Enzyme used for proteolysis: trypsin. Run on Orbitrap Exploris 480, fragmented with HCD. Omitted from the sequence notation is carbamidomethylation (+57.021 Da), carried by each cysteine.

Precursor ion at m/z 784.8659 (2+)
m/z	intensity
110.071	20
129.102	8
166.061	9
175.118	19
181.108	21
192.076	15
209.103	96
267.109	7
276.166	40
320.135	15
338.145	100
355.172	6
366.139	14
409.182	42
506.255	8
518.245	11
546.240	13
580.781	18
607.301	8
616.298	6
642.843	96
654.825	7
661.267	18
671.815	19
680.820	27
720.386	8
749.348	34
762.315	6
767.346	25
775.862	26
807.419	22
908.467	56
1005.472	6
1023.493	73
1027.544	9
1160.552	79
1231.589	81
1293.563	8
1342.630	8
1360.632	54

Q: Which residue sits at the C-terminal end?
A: Arginine, i.e. R.

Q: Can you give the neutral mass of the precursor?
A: 1567.717 Da, found by subtracting 1.00728 from the m/z and multiplying the difference by 2.

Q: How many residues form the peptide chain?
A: A total of 14 residues.

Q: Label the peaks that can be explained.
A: 338.145 is b3; 209.103 is b2; 1231.589 is y11; 1160.552 is y10; 1023.493 is y9; 908.467 is y8; 1360.632 is y12; 409.182 is b4; 276.166 is y2; 749.348 is y13^2+; 680.820 is y12^2+; 775.862 is precursor-H2O^2+; 807.419 is y7; 181.108 is a2; 110.071 is imm H; 175.118 is y1; 671.815 is y12-H2O^2+; 580.781 is y10^2+; 661.267 is b6; 320.135 is b3-H2O; 546.240 is b5; 518.245 is a5; 607.301 is y5; 1342.630 is y12-H2O; 1293.563 is b12; 506.255 is y4; 720.386 is y6; 267.109 is int(HE); 616.298 is y11^2+; 762.315 is b7

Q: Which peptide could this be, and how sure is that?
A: AHEAHDTSLTTETR
Estimated confidence: 99%
Next best: none

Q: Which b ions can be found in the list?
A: b2, b3, b4, b5, b6, b7 and b12.